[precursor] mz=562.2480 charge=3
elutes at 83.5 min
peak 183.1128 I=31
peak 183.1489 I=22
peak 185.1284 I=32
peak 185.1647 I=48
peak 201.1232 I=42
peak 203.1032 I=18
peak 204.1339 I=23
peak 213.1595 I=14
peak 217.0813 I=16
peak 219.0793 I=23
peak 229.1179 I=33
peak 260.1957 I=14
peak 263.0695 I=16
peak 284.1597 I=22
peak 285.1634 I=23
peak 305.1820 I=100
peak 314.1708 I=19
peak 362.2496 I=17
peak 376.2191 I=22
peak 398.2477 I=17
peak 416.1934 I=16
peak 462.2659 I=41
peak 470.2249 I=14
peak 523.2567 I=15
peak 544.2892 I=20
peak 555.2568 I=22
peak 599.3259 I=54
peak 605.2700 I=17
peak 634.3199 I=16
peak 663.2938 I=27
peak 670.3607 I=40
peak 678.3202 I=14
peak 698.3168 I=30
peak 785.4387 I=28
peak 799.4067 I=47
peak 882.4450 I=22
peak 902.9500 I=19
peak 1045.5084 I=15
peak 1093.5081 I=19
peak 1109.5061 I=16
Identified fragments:
462.2659	y4
599.3259	y5
670.3607	y6
799.4067	y7
1109.5061	y9
555.2568	y9²⁺
663.2938	y11²⁺
229.1179	b2
882.4450	y8-CH4SO
1045.5084	y9-CH4SO
523.2567	y9-CH4SO²⁺
201.1232	a2
Peptide: IDMSEYM[Oxidation]EAHTVSR - 0.99
Chemical formula: C69H109N19O26S2
Calculated mass: 1683.7233 Da
Error: -0.6 ppm
Cleavages seen: 7 of 13
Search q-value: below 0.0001
Precursor neutral mass: 1683.722 Da
Residues whose order the peaks leave open: I1-D2, S4-E5, Y6-M7, T11-R14

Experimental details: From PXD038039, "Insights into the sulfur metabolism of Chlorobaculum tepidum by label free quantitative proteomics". The sample was obtained from Chlorobaculum tepidum TLS. Sample details: material: whole cell lysate; time: 40 hours post incubation. The protease here was trypsin. Method used for fragmentation: HCD.